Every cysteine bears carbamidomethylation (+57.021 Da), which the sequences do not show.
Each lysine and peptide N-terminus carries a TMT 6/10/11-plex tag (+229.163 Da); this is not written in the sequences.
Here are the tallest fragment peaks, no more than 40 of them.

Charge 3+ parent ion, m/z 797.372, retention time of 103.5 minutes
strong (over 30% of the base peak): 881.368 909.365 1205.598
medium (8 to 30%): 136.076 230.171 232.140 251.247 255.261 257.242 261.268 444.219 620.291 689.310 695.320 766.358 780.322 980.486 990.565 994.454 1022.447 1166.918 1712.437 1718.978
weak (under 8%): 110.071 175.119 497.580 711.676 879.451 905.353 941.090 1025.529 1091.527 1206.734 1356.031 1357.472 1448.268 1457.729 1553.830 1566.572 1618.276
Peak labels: {"y1+ +R": 175.119, "y2+ +G": 232.140, "y4+ +PN(deam)": 444.219, "y6+ +HN": 695.320, "y7+ +A": 766.358, "y9+ +TI": 980.486, "y11+ +PQ": 1205.598, "b4+": 620.291, "b5+ +C": 780.322, "b6+ +E": 909.365, "b7+ +I": 1022.447, "y10-NH3+": 1091.527, "a6+": 881.368, "a7+": 994.454, "H immonium": 110.071, "Y immonium": 136.076, "intact tag": 230.171}
Ranked matches:
- DMGSCEIYPQTIAHNPN(deam)GR: 98%
Chemical formula: C97[13C]4H157N28[15N]O34S2
Calculated mass: 2389.0994 Da
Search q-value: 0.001
Protein match: Beta'-coat protein (MGAL_10B047961, A0A8B6CNW7)
Protein positions: 347-365
Neutral mass: 2389.094 Da

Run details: In terms of species, the sample is from Mytilus galloprovincialis. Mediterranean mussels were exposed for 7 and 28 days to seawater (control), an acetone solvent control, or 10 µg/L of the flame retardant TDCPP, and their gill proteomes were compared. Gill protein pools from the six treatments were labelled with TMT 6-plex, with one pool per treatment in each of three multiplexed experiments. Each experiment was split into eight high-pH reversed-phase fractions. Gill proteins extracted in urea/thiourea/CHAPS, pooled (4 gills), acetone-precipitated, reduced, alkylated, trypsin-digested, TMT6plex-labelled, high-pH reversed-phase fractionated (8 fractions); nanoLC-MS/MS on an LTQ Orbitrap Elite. The digesting enzyme was trypsin. Instrument for these spectra: LTQ Orbitrap Elite.